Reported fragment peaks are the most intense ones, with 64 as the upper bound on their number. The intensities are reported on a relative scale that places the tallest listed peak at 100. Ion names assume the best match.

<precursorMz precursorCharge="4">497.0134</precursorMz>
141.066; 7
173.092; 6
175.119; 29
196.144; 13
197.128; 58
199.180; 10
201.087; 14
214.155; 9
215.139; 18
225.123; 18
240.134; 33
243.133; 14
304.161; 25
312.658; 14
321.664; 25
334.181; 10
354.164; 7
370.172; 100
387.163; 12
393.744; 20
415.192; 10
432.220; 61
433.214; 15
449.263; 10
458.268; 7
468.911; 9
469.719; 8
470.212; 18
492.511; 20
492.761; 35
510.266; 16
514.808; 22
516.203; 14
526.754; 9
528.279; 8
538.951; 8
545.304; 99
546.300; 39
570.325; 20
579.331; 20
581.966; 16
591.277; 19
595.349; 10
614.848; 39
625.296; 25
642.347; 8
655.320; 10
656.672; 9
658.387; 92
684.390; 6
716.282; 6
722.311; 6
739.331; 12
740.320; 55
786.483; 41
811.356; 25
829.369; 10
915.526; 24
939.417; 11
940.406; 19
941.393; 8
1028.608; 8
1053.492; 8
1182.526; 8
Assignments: 175.119: y1+ +R | 304.161: y2+ +E | 432.220: y3+ +Q | 545.304: y4+ +I | 658.387: y5+ +L | 786.483: y6+ +K | 393.744: y6++ | 915.526: y7+ +E | 458.268: y7++ | 1028.608: y8+ +L | 514.808: y8++ | 579.331: y9++ +E | 614.848: y10++ +A | 538.951: y13+++ +RDN[Deamidated] | 581.966: y14+++ +E | 321.664: b5++ | 415.192: y3-NH3+ | 528.279: y4-NH3+ | 449.263: y7-H2O++ | 570.325: y9-H2O++ | 225.123: b2-NH3+ | 354.164: b3-NH3+ | 510.266: b4-NH3+ | 625.296: b5-NH3+ | 312.658: b5-H2O++ | 739.331: b6-H2O+ | 740.320: b6-NH3+ | 370.172: b6-H2O++ | 811.356: b7-NH3+ | 939.417: b8-H2O+ | 940.406: b8-NH3+ | 470.212: b8-H2O++ | 1053.492: b9-NH3+ | 526.754: b9-H2O++ | 1182.526: b10-NH3+ | 591.277: b10-H2O++ | 655.320: b11-H2O++ | 214.155: a2+ | 492.511: precursor-H2O++++ | 492.761: precursor-NH3++++ | 173.092: AE-CO internal | 201.087: AE internal | 215.139: LE-CO internal | 243.133: LE internal | 387.163: RDN[Deamidated] internal | 516.203: ERDN[Deamidated] internal
Suggested sequence: QLERDN[Deamidated]AELEKLIQER
Confidence in the match: 0.70
Lower-ranked matches: QLER[Deamidated]DNAELEKLIQER (0.20)
Localization is not certain.
Protein's organism: Homo sapiens

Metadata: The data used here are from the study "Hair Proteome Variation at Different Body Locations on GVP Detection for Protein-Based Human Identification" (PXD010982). The origin of the sample is Homo sapiens. Sample details: material: hair. Proteolysis was carried out with trypsin. Peptides were fragmented with HCD and the spectra were recorded on Q Exactive.